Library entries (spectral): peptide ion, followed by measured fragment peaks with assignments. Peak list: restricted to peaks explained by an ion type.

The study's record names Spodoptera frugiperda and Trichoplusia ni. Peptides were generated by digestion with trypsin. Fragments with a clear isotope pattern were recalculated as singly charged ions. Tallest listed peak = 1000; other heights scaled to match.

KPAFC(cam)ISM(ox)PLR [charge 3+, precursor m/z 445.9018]
120.081(233) F immonium, 133.043(165) C(cam) immonium, 141.102(69) int(PA-CO), 158.092(69) y1-NH3, 169.097(98) int(PA), 173.129(68) int(IS-CO),
175.119(498) y1, 183.149(64) int(PL-CO), 193.132(77) y3++, 201.123(179) int(IS), 211.144(40) int(PL), 226.155(64) b2,
271.176(84) y2-NH3, 279.182(45) b3-H2O, 288.203(1000) y2, 297.190(73) b3, 316.166(89) int(PAF), 368.229(106) y3-NH3,
385.256(716) y3, 444.257(298) b4, 468.294(164) y4-CH4SO, 476.196(80) int(PAFC(cam)), 532.291(125) y4, 555.325(414) y5-CH4SO,
576.296(87) a5, 604.291(380) b5, 619.323(205) y5, 668.408(49) y6-CH4SO, 689.385(39) a6, 717.376(65) b6,
786.396(70) b7-H2O, 1046.542(77) y9-CH4SO, 1143.598(93) y10-CH4SO
Probability: 0.99

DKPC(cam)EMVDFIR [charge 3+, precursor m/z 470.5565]
120.081(321) F immonium, 158.092(73) y1-NH3, 175.119(465) y1, 215.103(40) int(VD), 226.119(120) b2-H2O, 227.102(52) b2-NH3,
230.096(99) int(PC(cam)-CO), 235.108(132) int(DF-CO), 244.130(56) b2, 258.091(279) int(PC(cam)), 263.103(118) int(DF), 271.174(207) y2-NH3,
288.203(194) y2, 290.080(45) int(C(cam)E), 362.171(43) int(VDF), 387.133(418) int(PC(cam)E), 418.244(51) y3-NH3, 421.121(36) int(C(cam)EM),
435.272(678) y3, 501.217(39) b4, 518.174(143) int(PC(cam)EM), 533.268(53) y4-NH3, 550.299(1000) y4, 602.260(69) a5,
613.230(91) b5-NH3, 630.255(324) b5, 649.367(473) y5, 744.271(49) b6-NH3, 761.298(67) b6, 780.406(97) y6
Probability: 0.95

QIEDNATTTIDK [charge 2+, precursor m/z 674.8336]
129.103(328) y1-H2O, 130.087(243) y1-NH3, 147.113(449) y1, 214.155(1000) a2, 224.139(235) b2-H2O, 225.123(251) b2-NH3,
227.066(110) int(ED-H2O), 230.078(64) int(DN), 242.150(157) b2, 244.129(91) y2-H2O, 245.077(98) int(ED), 262.140(739) y2,
330.166(58) int(TID), 341.109(158) int(EDN-H2O), 353.183(99) b3-H2O, 359.120(66) int(EDN), 375.225(220) y3, 476.272(315) y4,
577.320(295) y5, 653.289(81) b6-H2O, 654.276(138) b6-NH3, 678.367(363) y6, 749.406(216) y7, 754.332(72) b7-H2O,
863.448(198) y8, 956.438(70) b9-H2O, 960.456(84) y9-H2O, 978.473(250) y9, 1089.504(147) y10-H2O, 1107.517(390) y10
Probability: 0.99

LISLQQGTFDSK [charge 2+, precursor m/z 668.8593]
120.081(260) F immonium, 129.102(223) y1-H2O, 130.086(75) y1-NH3, 147.113(167) y1, 199.180(1000) a2, 227.175(320) b2,
234.145(343) y2, 296.196(196) b3-H2O, 314.207(150) b3, 329.181(66) int(SLQ), 349.170(127) y3, 496.240(126) y4,
597.290(84) y5, 654.309(243) y6, 765.341(166) y7-NH3, 782.366(91) y7, 893.401(179) y8-NH3, 910.425(61) y8,
1110.541(274) y10
Probability: 0.99

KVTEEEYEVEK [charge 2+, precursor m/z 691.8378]
129.102(1000) y1-H2O, 130.086(94) y1-NH3, 136.076(47) Y immonium, 147.113(134) y1, 200.176(34) a2, 201.123(21) int(VT),
203.102(19) int(TE-CO), 210.160(38) b2-H2O, 211.144(26) b2-NH3, 228.170(55) b2, 229.118(19) int(EV), 231.097(37) int(TE),
258.145(124) y2-H2O, 259.092(33) int(EE), 276.154(85) y2, 293.113(48) int(EY), 329.218(16) b3, 360.140(33) int(TEE),
375.223(92) y3, 388.134(16) int(EEE), 392.181(17) int(YEV), 404.145(24) int(EEY-H2O), 422.156(36) int(EEY), 486.256(18) y4-H2O,
489.182(45) int(TEEE), 504.267(50) y4, 521.223(15) int(EYEV), 551.197(27) int(EEEY), 667.329(67) y5, 716.345(29) b6,
796.371(42) y6, 879.406(23) b7, 925.413(63) y7, 980.453(15) a8, 1008.450(71) b8, 1054.456(49) y8,
1107.516(29) b9, 1155.504(264) y9, 1236.566(19) b10, 1254.571(68) y10, 1382.667(63) precursor
Probability: 0.99